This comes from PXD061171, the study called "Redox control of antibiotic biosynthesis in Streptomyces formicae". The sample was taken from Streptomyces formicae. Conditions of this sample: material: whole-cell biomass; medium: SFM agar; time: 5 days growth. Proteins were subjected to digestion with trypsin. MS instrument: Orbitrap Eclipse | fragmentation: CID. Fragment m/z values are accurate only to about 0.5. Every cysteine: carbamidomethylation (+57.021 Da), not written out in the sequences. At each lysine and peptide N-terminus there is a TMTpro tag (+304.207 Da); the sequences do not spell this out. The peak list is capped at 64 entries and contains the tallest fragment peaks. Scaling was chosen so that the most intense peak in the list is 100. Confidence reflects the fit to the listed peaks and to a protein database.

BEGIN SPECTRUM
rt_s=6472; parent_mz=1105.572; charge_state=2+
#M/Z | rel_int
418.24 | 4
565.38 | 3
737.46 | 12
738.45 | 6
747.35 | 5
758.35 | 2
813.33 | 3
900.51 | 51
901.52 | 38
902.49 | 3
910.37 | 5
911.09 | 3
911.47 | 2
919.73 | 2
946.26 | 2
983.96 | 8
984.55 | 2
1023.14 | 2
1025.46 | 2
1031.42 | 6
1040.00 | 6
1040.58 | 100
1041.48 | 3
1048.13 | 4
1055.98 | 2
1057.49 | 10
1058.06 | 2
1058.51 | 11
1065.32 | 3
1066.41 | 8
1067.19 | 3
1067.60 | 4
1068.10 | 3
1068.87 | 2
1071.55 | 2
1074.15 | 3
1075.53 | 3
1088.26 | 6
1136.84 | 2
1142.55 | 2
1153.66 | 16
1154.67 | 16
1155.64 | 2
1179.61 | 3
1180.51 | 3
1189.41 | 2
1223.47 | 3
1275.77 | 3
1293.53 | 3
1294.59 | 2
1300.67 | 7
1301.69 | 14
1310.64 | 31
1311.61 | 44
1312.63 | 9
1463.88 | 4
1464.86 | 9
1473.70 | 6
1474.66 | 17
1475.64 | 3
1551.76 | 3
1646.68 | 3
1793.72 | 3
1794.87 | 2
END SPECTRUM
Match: LFTAYPGVFYSDDGQIL
P(correct): 90%
Molecular formula: C99[13C]7H153N19[15N]2O30
Share of listed intensity explained: 37%
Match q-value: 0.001
From protein: D-hydantoinase (KY5_6703, A0A291QJ36)
Location: 154-170
Precursor neutral mass: 2209.129 Da
Cleavage: one end was not made by the enzyme
Matched peaks:
b1: 418.24
b2: 565.38
b4: 737.46
b4 13C: 738.45
y7: 747.35
b5: 900.51
b5 13C: 901.52
y8: 910.37
y9: 1057.49
b8: 1153.66
y12-NH3: 1293.53
y12-NH3 13C: 1294.59
b9: 1300.67
y12: 1310.64
b10: 1463.88
y13: 1473.70